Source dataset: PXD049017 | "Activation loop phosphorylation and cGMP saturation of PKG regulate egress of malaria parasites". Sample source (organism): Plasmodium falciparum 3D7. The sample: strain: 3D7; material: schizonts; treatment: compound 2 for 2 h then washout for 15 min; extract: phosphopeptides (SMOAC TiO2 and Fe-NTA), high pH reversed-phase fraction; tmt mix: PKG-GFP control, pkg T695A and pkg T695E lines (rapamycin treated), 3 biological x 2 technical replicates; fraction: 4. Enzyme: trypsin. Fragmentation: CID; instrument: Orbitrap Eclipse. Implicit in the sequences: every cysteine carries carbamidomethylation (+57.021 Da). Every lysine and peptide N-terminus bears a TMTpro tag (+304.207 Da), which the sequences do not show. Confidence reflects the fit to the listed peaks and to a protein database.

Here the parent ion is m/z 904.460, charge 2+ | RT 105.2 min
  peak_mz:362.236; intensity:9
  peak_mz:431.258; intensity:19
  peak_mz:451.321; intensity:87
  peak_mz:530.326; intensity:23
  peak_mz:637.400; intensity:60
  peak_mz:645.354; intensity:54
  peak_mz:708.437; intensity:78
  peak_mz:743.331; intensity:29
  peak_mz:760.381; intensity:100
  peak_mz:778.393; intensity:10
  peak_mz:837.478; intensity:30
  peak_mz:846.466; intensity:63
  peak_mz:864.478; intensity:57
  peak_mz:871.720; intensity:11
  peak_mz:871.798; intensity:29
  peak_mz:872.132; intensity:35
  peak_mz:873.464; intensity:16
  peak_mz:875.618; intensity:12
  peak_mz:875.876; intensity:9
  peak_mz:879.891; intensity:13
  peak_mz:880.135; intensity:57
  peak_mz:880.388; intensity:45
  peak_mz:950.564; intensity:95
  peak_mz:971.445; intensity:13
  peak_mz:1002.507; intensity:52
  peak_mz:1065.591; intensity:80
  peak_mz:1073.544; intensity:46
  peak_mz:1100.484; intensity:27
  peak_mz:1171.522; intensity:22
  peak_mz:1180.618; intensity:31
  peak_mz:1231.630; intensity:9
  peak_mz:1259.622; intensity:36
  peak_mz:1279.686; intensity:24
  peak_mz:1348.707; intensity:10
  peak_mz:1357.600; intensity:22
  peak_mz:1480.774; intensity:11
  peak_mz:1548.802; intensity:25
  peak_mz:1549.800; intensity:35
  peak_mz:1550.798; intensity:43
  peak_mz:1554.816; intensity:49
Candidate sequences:
1. GS[Phospho]VDDLEAWK	99%
Modifications: phosphorylation on S2
Molecular formula: C65[13C]14H125N14[15N]4O27P
Monoisotopic mass: 1806.9050 Da
Matched intensity: 65%
Bonds covered: 9 of 9
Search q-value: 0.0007
Order not fixed by the main ion series: none
Peaks accounted for:
b1: 362.236
b2-H3PO4: 431.258
y1: 451.321
b3-H3PO4: 530.326
y2: 637.400
b4-H3PO4: 645.354
y3: 708.437
b4: 743.331
b5-H3PO4: 760.381
y4: 837.478
b6-H3PO4: 873.464
y5: 950.564
b6: 971.445
b7-H3PO4: 1002.507
y6: 1065.591
b8-H3PO4: 1073.544
b7: 1100.484
b8: 1171.522
y7: 1180.618
b9-H3PO4: 1259.622
y8: 1279.686
y9-H3PO4: 1348.707
b9: 1357.600